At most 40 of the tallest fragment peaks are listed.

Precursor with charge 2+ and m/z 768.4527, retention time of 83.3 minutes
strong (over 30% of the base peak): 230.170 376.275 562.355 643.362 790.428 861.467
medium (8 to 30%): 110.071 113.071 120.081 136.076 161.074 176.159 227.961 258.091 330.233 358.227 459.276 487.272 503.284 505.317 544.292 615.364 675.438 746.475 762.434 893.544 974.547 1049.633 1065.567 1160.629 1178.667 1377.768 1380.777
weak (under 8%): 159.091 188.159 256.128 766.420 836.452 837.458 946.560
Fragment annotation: 120.081 (imm. F), 159.091 (imm. W), 230.170 (intact tag), 330.233 (a1), 358.227 (b1), 376.275 (y1), 459.276 (a2), 487.272 (b2), 544.292 (b3), 562.355 (y2), 615.364 (a4), 643.362 (b4), 675.438 (y3), 746.475 (y4), 762.434 (a5), 790.428 (b5), 861.467 (b6), 893.544 (y5), 946.560 (a7), 974.547 (b7), 1049.633 (y7), 1160.629 (b8), 1178.667 (y8)
Top candidate: [+229.1629]-QEGVFALWK[+229.1629] (secure)
Molecular formula: C68[13C]8H116N14[15N]2O17; Mass error: -0.3 ppm; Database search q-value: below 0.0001; Source protein: Mitochondrial 2-oxoglutarate/malate carrier protein (Dmel\CG1907, Q9VAJ9); Location: 269-277; Species: Drosophila melanogaster; Stretches of unproven order: none

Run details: The biological material was derived from Drosophila melanogaster. The proteins were cleaved with trypsin. Spectra were acquired by HCD fragmentation; the instrument was Orbitrap Fusion.